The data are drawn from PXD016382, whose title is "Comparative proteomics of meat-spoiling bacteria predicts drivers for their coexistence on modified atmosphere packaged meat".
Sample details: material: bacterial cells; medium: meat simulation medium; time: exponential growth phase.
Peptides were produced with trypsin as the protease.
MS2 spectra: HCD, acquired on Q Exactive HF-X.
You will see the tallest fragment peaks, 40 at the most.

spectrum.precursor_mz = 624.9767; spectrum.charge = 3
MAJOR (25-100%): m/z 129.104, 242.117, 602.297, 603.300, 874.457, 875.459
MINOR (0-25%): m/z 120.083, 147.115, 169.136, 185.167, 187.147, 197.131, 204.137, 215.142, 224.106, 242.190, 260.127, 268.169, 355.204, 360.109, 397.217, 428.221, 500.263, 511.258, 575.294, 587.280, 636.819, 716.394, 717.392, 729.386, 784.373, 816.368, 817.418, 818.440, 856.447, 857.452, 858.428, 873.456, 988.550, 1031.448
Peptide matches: {"IKDEDLKDVM[+15.9949]DSYTGK": 0.90}
Elemental formula: C79H129N19O31S; Calculated mass: 1871.8823 Da; Mass error: +13.9 ppm; Share of listed intensity explained: 26%; Bond coverage: 6 of 15; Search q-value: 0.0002; Taxon: Carnobacterium divergens; Order not shown by the fragments: D3-D5, L6-K7, D8-T14
Assignments:
y1 +K: 147.115
y2 +G: 204.137
y9: 1031.448
y11^2+ +LK: 636.819
y14^2+ +DED: 816.368
y15^3+ +K: 587.280
b2 +IK: 242.190
y1-18: 129.104
y14-64^2+: 784.373